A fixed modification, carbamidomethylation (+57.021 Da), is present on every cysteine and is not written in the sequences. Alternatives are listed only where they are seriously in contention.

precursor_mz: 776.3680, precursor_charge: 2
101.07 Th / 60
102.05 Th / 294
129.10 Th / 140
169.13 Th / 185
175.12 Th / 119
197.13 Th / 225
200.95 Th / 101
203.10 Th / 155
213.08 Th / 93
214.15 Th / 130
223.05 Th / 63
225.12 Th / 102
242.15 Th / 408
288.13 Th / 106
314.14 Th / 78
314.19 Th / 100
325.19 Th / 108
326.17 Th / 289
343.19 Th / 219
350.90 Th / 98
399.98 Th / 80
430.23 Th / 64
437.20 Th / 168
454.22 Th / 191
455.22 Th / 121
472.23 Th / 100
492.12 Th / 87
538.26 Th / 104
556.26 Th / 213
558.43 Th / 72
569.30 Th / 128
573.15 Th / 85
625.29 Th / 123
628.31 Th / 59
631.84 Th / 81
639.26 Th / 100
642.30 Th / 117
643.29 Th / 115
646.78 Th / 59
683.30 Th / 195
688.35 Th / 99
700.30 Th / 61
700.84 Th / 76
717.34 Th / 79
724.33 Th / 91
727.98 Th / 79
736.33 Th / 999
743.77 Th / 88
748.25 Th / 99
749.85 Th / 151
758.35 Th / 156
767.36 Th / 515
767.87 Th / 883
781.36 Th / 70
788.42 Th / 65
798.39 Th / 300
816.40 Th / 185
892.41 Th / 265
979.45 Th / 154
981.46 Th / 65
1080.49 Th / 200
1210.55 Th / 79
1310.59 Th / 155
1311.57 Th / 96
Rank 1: QLTETSGVPGYEDR
Certainty: 0.99
Mods: none
Precursor mass error: +0.1 ppm
Intensity explained: 67%
From protein: Endoglucanase (frvX, I3R2Q9)
Protein positions: 10-23
Order not shown by the fragments: Q1-L2, G10-D13
Annotation: 101.07 a1; 102.05 immonium E; 169.13 internal VP-CO; 175.12 y1; 197.13 internal VP; 214.15 a2; 225.12 b2-NH3; 242.15 b2; 325.19 b3-H2O; 326.17 b3-NH3; 343.19 b3; 454.22 b4-H2O; 455.22 b4-NH3; 472.23 b4; 556.26 b5-NH3; 639.26 y5; 642.30 b6-H2O; 643.29 b6-NH3; 646.78 y12-H2O 2+; 717.34 b7; 736.33 y6; 767.36 prec-H2O 2+; 767.87 prec-NH3 2+; 798.39 b8-H2O; 816.40 b8; 892.41 y8; 979.45 y9; 1080.49 y10; 1310.59 y12

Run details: The sample was prepared from Haloferax mediterranei ATCC 33500. Experimental condition: strain: R-4 (ATCC 33500); material: membrane fraction (detergent micelles); genotype: wild type; treatment: anaerobic with 50 mM nitrate (denitrifying); time: 6 days anaerobic incubation; medium: 20% salt water with 0.5% yeast extract; extract: Triton X-100 solubilised membrane proteins; method: reversed-phase peptide LC, positive ESI QTOF, Auto MS/MS. The protease used was trypsin. Dissociation method: CID.